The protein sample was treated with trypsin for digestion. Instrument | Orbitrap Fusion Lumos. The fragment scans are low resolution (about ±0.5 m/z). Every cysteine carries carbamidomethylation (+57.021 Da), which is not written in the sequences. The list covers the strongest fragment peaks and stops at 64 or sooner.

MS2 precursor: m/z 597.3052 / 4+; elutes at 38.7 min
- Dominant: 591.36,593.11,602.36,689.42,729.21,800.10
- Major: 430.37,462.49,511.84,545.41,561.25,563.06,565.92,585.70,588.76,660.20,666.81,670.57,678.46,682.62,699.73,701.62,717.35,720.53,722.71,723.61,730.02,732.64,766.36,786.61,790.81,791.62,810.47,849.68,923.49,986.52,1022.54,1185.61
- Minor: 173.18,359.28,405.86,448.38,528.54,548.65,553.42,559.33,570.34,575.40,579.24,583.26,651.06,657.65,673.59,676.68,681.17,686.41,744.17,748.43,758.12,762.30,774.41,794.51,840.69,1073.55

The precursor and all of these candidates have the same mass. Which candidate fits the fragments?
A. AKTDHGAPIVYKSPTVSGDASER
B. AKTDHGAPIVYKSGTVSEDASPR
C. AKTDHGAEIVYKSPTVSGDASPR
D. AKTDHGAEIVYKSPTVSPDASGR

Pick C, AKTDHGAEIVYKSPTVSGDASPR. Count of matched b and y ions: 7 for A, 10 for B, 24 for C and 21 for D.

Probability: 99%
Peak identities:
359.28: y3
405.86: b8^2+
430.37: y4
462.49: b9^2+
511.84: b10^2+
545.41: y5
553.42: b5
602.36: y6
657.65: b12^2+
689.42: y7
732.64: y14^2+
800.10: b15^2+
810.47: b8
840.69: b16-H2O^2+
849.68: b16^2+
923.49: b9
986.52: y10
1022.54: b10
1073.55: y11
1185.61: b11